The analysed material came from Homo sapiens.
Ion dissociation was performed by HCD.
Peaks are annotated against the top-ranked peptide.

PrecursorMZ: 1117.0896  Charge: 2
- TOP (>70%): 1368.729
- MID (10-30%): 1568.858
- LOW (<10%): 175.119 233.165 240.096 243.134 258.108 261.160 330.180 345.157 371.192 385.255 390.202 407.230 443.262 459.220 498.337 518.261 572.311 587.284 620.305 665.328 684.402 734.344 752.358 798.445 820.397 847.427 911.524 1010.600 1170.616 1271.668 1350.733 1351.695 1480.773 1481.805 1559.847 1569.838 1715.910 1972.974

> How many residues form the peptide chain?
Its length is 19 residues.

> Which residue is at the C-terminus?
Arginine, symbol R.

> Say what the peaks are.
175.119 is y1 | 385.255 is y3 | 498.337 is y4 | 684.402 is y6 | 798.445 is y7 | 911.524 is y8 | 1010.600 is y9 | 1170.616 is y10 | 1271.668 is y11 | 1368.729 is y12 | 1481.805 is y13 | 1568.858 is y14 | 1715.910 is y15 | 261.160 is b2 | 390.202 is b3 | 518.261 is b4 | 665.328 is b5 | 752.358 is b6 | 1350.733 is y12-H2O | 1351.695 is y12-NH3 | 734.344 is b6-H2O | 847.427 is b7-H2O | 233.165 is a2 | 240.096 is internal EQ-H2O | 243.134 is internal LE | 258.108 is internal EQ | 371.192 is internal LEQ

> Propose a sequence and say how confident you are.
FLEQFSIPTC(cam)VLNGELPLR, secure, 99%

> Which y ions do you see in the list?
y1, y3, y4, y6, y7, y8, y9, y10, y11, y12, y13, y14 and y15.

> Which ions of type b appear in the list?
b2, b3, b4, b5 and b6.